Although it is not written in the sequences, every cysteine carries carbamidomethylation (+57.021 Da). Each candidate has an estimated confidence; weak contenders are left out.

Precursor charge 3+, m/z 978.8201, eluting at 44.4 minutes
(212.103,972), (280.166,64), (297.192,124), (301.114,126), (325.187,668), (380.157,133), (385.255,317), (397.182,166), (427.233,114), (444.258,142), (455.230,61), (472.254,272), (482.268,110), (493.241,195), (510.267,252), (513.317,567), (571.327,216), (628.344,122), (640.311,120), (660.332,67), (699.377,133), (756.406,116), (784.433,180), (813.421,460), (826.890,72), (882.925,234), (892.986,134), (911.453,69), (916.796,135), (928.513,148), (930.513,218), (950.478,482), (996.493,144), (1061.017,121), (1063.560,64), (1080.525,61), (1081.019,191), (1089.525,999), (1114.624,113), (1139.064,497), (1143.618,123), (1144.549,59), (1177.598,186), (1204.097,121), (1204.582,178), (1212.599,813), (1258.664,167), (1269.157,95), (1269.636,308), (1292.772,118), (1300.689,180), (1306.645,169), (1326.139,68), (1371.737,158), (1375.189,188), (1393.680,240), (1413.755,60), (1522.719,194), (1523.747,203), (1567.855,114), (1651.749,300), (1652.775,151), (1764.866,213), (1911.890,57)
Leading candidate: ANPNIFVGENILEESENLHNADQPLR at M+1
Probability correct: 0.90
Mods: none; Molecular formula: C126H197N37O44; Theoretical neutral mass: 2932.4315 Da; Explained intensity: 76%; Observed mass: 2933.438 Da (M+1 peak)
Ion assignments: 385.255 is y(3); 513.317 is y(4); 628.344 is y(5); 699.377 is y(6); 950.478 is y(8); 1063.560 is y(9); 1177.598 is y(10); 1306.645 is y(11); 1393.680 is y(12); 1522.719 is y(13); 1651.749 is y(14); 1764.866 is y(15); 882.925 is y(15) 2+; 996.493 is y(17) 2+; 1089.525 is y(19) 2+; 1139.064 is y(20) 2+; 1212.599 is y(21) 2+; 1269.157 is y(22) 2+; 1326.139 is y(23) 2+; 916.796 is y(24) 3+; 397.182 is b(4); 510.267 is b(5); 756.406 is b(7); 813.421 is b(8); 1061.017 is b(19) 2+; 1080.525 is y(19)-H2O 2+; 1081.019 is y(19)-NH3 2+; 1204.097 is y(21)-NH3 2+; 380.157 is b(4)-NH3; 493.241 is b(5)-NH3; 640.311 is b(6)-NH3; 1523.747 is b(14)-NH3; 1144.549 is b(21)-H2O 2+; 482.268 is a(5); 212.103 is internal NP; 301.114 is internal GEN; 325.187 is internal PNI; 472.254 is internal PNIF; 571.327 is internal PNIFV

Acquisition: This one is from Homo sapiens. Sample conditions: run type: fraction series; strain: MHCC97H; material: cells; health: hepatocellular carcinoma; method: Q Exactive, data-dependent LC-MS/MS; fraction: fraction 3. Method used for fragmentation: HCD.